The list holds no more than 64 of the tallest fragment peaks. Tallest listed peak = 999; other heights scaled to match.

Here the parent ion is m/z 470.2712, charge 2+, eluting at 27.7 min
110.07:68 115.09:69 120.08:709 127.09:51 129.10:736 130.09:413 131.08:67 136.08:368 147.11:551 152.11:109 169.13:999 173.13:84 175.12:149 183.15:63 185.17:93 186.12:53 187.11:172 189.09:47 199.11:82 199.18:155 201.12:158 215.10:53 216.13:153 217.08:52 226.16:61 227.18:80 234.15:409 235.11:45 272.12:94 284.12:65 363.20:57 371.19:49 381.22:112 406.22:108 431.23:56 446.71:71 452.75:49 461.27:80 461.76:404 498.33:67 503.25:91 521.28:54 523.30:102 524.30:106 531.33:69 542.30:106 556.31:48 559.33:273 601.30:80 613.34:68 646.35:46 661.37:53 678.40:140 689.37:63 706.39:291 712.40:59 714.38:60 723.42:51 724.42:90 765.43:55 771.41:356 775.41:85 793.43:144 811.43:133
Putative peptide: KPLGFYSK
Match probability: 85%
Alternative assignments: KPLGYFSK 15%
These differ by one swap of neighbours.
Calculated monoisotopic mass: 938.5226 Da | Mass error: +5.6 ppm | Explained intensity: 51% | Bonds covered: 5 of 7 | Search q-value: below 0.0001 | Protein: Small nuclear ribonucleoprotein E (PCP, A8MRL6) | Protein positions: 68-75 | Residues the ladder does not order: G4-Y6
Peak labels, taking the likeliest candidate: 147.11 (y1), 234.15 (y2), 601.30 (y5), 714.38 (y6), 811.43 (y7), 406.22 (y7 2+), 226.16 (b2), 706.39 (b6), 793.43 (b7), 129.10 (y1-H2O), 130.09 (y1-NH3), 216.13 (y2-H2O), 689.37 (b6-NH3), 775.41 (b7-H2O), 678.40 (a6), 765.43 (a7), 461.27 (precursor-H2O 2+), 461.76 (precursor-NH3 2+), 120.08 (imm. F), 136.08 (imm. Y)

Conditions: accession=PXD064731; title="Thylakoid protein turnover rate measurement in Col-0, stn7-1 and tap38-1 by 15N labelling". The sample is from Arabidopsis thaliana. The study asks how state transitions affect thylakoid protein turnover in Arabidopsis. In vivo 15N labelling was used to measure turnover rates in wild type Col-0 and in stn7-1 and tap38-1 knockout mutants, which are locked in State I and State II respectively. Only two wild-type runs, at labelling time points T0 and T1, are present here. Sample conditions: strain: Col-0; genotype: wild type; treatment: 15N metabolic labelling. The proteins had been digested by trypsin. The peptide ions were fragmented by HCD; the mass spectrometer was Orbitrap Exploris 240.